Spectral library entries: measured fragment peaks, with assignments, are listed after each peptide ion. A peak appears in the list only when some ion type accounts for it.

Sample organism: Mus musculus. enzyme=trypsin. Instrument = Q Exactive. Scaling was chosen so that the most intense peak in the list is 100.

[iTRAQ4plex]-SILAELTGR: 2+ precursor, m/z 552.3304
112.087: 4 (immonium R-17)
145.109: 21 (intact tag)
158.092: 14 (y1-17)
175.119: 27 (y1)
185.128: 4 (internal-LA)
201.087: 5 (internal-AE)
204.146: 23 (a1)
214.130: 7 (y2-18)
215.114: 10 (y2-17)
215.139: 4 (internal-LT)
232.141: 89 (b1)
314.171: 15 (internal-LAE)
316.161: 16 (y3-17)
317.230: 18 (a2)
327.215: 6 (b2-18)
333.188: 10 (y3)
345.225: 54 (b2)
415.218: 4 (internal-AELT)
427.255: 6 (internal-ILAE)
429.245: 7 (y4-17)
430.314: 15 (a3)
446.272: 41 (y4)
458.309: 37 (b3)
529.347: 24 (b4)
543.326: 8 (precursor-18^2+)
557.303: 4 (y5-18)
558.286: 2 (y5-17)
575.315: 29 (y5)
629.325: 4 (y6-17)
630.395: 3 (a5)
646.352: 91 (y6)
658.389: 34 (b5)
741.427: 2 (y7-18)
742.409: 3 (y7-17)
759.436: 100 (y7)
771.474: 7 (b6)
854.511: 3 (b7-18)
872.520: 68 (b7)
929.541: 4 (b8)
Estimated probability: 99%

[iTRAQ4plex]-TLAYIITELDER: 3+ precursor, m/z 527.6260
102.055: 5 (immonium E)
136.076: 23 (immonium Y)
158.092: 6 (y1-17)
175.119: 41 (y1)
197.129: 12 (internal-IT-18)
203.103: 9 (internal-TE-28)
215.139: 10 (internal-IT)
231.097: 13 (internal-TE)
246.157: 10 (b1)
287.135: 5 (y2-17)
304.161: 83 (y2)
359.241: 16 (b2)
402.162: 4 (y3-17)
402.283: 9 (a3)
419.188: 13 (y3)
430.278: 90 (b3)
532.273: 25 (y4)
565.347: 32 (a4)
593.342: 100 (b4)
661.314: 26 (y5)
678.430: 5 (a5)
706.427: 33 (b5)
762.363: 73 (y6)
875.447: 20 (y7)
Estimated probability: 99%

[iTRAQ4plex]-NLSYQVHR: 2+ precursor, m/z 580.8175
101.071: 6 (immonium Q)
110.071: 35 (immonium H)
112.087: 5 (immonium R-17)
136.076: 12 (immonium Y)
145.109: 32 (intact tag)
157.108: 5 (y1-18)
158.093: 17 (y1-17)
175.119: 100 (y1)
228.134: 9 (internal-QV)
231.157: 8 (a1)
237.135: 6 (internal-VH)
259.152: 39 (b1)
292.129: 6 (internal-YQ)
295.151: 26 (y2-17)
312.178: 13 (y2)
344.241: 6 (a2)
372.237: 8 (b2)
379.161: 8 (internal-SYQ)
394.220: 10 (y3-17)
411.246: 6 (y3)
441.257: 13 (b3-18)
459.269: 11 (b3)
478.227: 5 (internal-SYQV)
539.306: 10 (y4)
594.339: 5 (a4)
604.325: 10 (b4-18)
622.334: 6 (b4)
702.368: 18 (y5)
750.392: 26 (b5)
772.375: 8 (y6-17)
789.401: 42 (y6)
849.457: 7 (b6)
885.464: 5 (y7-17)
902.485: 30 (y7)
Estimated probability: 99%